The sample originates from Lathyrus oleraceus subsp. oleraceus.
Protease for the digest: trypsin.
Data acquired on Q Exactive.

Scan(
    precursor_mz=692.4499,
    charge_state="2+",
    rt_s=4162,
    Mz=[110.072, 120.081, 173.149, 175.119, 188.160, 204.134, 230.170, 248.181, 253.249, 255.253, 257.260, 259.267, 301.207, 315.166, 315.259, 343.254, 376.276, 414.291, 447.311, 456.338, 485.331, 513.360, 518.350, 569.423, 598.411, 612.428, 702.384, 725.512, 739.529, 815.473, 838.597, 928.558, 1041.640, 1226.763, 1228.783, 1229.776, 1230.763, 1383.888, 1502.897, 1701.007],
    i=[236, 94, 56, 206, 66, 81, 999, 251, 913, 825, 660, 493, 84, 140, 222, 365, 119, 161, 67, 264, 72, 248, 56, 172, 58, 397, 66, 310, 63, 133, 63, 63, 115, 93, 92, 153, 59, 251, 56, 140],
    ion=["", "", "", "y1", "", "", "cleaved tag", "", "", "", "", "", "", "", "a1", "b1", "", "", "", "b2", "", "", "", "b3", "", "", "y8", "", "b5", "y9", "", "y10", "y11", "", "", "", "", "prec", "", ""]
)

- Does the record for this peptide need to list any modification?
  Reportable modification: yes; a TMT 6/10/11-plex tag on the N-terminus.

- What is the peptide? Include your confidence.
  1. [+229.1629]-ILILGATGAIGR (99%)

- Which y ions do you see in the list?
  y1, y8, y9, y10 and y11.

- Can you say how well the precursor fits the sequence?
  +2.9 ppm, based on a calculated m/z of 692.4479.

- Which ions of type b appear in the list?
  b1, b2, b3 and b5.